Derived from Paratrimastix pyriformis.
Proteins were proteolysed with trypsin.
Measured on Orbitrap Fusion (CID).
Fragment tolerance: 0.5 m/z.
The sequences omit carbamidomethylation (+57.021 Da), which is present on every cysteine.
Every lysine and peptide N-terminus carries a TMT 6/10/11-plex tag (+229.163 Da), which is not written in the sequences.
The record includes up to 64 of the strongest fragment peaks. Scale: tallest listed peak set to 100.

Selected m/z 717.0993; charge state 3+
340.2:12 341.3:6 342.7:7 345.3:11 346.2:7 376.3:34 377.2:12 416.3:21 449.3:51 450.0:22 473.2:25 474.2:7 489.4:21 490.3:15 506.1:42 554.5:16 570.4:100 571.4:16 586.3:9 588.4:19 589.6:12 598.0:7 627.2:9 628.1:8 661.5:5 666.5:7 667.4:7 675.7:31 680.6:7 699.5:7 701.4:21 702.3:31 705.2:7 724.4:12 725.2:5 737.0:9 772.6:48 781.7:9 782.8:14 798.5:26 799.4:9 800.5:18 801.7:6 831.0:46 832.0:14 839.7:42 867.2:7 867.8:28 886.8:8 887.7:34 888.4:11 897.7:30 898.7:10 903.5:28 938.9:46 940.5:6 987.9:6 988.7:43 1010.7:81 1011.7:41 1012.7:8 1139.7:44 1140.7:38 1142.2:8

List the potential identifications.
EVLLNVLPELVDLGAAVR
Conf.: 0.99

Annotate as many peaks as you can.
| m/z | ion |
|---|---|
| 345.3 | y3 |
| 416.3 | y4 |
| 473.2 | y5 |
| 474.2 | y5 isotope |
| 570.4 | y11^2+ |
| 586.3 | y6 |
| 627.2 | y12^2+ |
| 675.7 | b10^2+ |
| 701.4 | y7 |
| 782.8 | b12^2+ |
| 798.5 | b5 |
| 799.4 | b5 isotope |
| 800.5 | y8 |
| 801.7 | y8 isotope |
| 867.8 | b14^2+ |
| 897.7 | b6 |
| 898.7 | b6 isotope |
| 903.5 | b15^2+ |
| 938.9 | b16^2+ |
| 1010.7 | b7 |
| 1011.7 | b7 isotope |
| 1139.7 | y11 |
| 1140.7 | y11 isotope |